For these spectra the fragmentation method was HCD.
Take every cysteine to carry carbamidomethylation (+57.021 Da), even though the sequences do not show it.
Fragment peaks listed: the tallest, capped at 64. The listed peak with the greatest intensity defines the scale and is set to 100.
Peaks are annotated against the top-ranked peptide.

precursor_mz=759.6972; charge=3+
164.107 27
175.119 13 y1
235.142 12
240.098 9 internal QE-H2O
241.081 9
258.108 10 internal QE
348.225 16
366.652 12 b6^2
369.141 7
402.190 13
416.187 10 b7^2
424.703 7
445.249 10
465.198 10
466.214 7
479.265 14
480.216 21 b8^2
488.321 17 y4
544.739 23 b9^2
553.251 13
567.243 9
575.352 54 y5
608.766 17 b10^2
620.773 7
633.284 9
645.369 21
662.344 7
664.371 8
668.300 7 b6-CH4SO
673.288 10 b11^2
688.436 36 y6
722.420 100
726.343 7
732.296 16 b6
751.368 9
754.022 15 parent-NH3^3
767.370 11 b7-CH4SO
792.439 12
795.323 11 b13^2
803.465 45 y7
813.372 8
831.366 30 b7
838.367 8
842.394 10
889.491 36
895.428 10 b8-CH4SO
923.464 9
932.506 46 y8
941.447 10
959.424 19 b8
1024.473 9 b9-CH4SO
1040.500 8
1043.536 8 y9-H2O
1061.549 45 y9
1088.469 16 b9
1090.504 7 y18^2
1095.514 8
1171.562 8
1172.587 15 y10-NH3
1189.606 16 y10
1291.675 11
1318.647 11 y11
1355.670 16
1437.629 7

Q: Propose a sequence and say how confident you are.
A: PSDRM(+15.99)EVQEQEEDISSLIR, 99%

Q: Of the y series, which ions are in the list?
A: y1, y4, y5, y6, y7, y8, y9, y10, y11 and y18.

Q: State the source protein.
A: DNA-dependent protein kinase catalytic subunit (PRKDC, P78527), residues 3214 to 3232.

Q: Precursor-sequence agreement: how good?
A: Since the calculated m/z is 759.6936, the error works out to +4.7 ppm.

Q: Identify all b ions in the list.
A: b6, b7, b8, b9, b10, b11 and b13.